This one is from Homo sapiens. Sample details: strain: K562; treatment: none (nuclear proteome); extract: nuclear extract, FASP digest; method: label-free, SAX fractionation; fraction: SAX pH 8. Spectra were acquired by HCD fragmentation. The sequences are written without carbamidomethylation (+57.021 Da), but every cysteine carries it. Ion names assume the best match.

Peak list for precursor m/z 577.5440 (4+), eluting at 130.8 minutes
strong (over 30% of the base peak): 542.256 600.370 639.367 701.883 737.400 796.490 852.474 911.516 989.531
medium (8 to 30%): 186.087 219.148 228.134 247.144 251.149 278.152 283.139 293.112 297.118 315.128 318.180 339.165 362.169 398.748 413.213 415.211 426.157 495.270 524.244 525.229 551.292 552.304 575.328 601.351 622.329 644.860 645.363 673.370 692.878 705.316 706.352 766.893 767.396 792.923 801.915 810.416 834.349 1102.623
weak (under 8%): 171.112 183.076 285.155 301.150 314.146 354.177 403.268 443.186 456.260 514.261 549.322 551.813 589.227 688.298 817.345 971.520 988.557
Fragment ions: 278.152: y2 +MK, 415.211: y3 +H, 852.474: y7, 989.531: y8 +H, 495.270: y8^2+, 1102.623: y9 +I, 551.813: y9^2+, 601.351: y10^2+ +V, 644.860: y11^2+ +S, 673.370: y12^2+ +G, 701.883: y13^2+ +G, 737.400: y14^2+ +A, 801.915: y15^2+ +E, 228.134: b2 +VQ, 285.155: b3 +G, 413.213: b4 +Q, 542.256: b5 +E, 705.316: b6 +Y, 692.878: y13-18^2+, 792.923: y15-18^2+, 524.244: b5-18, 525.229: b5-17, 688.298: b6-17, 514.261: a5, 186.087: QG internal, 251.149: IH internal, 293.112: EY internal, 297.118: GQE-18 internal, 301.150: GGSV internal, 314.146: QGQ internal, 315.128: GQE internal, 443.186: QGQE internal, 575.328: PLNLH internal, 645.363: y11^2+ isotope
Peptide: VQGQEYEAGGSVIHPLNLHMK [99%]
Monoisotopic mass: 2306.1478 Da; Precursor mass error: -0.4 ppm; Explained intensity: 60%; From protein: Prenylcysteine oxidase 1 (PCYOX1, Q9UHG3); Location: 80-100; Measured neutral mass: 2306.147 Da; Residues whose order the peaks leave open: V1-Q2, P15-L18, M20-K21